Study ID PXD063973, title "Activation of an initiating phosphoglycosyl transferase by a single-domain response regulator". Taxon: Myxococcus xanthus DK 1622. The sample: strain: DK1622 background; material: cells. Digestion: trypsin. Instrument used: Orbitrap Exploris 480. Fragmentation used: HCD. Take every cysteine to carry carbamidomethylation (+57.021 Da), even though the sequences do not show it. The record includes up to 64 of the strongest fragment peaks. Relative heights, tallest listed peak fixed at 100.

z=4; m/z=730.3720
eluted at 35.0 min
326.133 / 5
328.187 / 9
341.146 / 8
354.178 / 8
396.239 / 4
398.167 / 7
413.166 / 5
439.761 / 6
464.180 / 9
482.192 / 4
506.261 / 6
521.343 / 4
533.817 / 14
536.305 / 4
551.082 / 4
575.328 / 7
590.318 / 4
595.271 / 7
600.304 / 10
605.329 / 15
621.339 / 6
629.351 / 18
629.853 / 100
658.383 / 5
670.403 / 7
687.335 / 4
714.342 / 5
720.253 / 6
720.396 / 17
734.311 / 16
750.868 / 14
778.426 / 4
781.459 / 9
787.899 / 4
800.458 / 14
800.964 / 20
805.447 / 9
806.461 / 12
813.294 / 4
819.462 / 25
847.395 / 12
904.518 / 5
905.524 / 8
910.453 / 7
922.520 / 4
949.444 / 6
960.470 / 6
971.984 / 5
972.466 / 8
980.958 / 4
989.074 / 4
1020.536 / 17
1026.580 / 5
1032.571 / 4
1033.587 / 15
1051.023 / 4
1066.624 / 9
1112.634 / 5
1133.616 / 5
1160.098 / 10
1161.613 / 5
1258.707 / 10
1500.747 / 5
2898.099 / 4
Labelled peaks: 600.304: y6 | 720.396: b6 | 819.462: b7 | 1112.634: b10 | 670.403: b12++ | 800.458: b14++ | 922.520: b16++ | 1160.098: b20++ | 800.964: b14++ isotope
Ranking:
  TIKETFVPPVKVPYPFMDNDPNEGAI	90%
Monoisotopic mass: 2917.4572 Da
Precursor error: +0.6 ppm
Cleavages seen: 7 of 25
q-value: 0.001
Protein match: L-glutamate gamma-semialdehyde dehydrogenase (pruA, Q1CZZ5)
Residues: 526-551
Observed mass: 2917.459 Da
Order not fixed by the main ion series: T1-F6, P8-V10, K11-V12, P13-Y14, P15-F16, M17-D20, P21-I26
Probable second peptide in the scan: VDLLNQEIEFLK/2 at m/z 730.90, with 328.187: b3 | 536.305: y4 | 1020.536: y8 | 1133.616: y9